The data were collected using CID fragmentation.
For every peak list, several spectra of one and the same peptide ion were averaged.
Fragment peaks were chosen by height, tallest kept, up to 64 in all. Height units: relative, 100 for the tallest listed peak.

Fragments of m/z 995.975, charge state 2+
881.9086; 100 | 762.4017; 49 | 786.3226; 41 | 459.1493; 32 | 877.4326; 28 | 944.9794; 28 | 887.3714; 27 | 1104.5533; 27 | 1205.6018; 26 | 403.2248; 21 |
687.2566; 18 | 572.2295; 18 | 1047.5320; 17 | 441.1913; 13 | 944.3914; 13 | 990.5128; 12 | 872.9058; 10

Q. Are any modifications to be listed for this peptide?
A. No reportable modification.

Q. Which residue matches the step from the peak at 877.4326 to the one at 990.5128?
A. Gap 113.0802: leucine or isoleucine (L/I), residue mass 113.0841.

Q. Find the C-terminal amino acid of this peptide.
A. Arginine (R).

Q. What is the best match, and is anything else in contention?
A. DLPDMDVTGGLDPYVEVR [99%]

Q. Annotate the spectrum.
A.
403.2248 y3
762.4017 y6
877.4326 y7
990.5128 y8
1047.5320 y9
1104.5533 y10
1205.6018 y11
881.9086 y16^2
441.1913 b4
572.2295 b5
687.2566 b6
786.3226 b7
887.3714 b8
944.3914 b9
872.9058 y16-H2O^2
459.1493 internal-PDMD

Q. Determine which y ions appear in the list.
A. y3, y6, y7, y8, y9, y10, y11 and y16.

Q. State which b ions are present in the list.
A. b4, b5, b6, b7, b8 and b9.

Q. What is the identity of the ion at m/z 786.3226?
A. The peak at m/z 786.3226 is the ion b7, which here means the first 7 residues (DLPDMDV), charge 1+.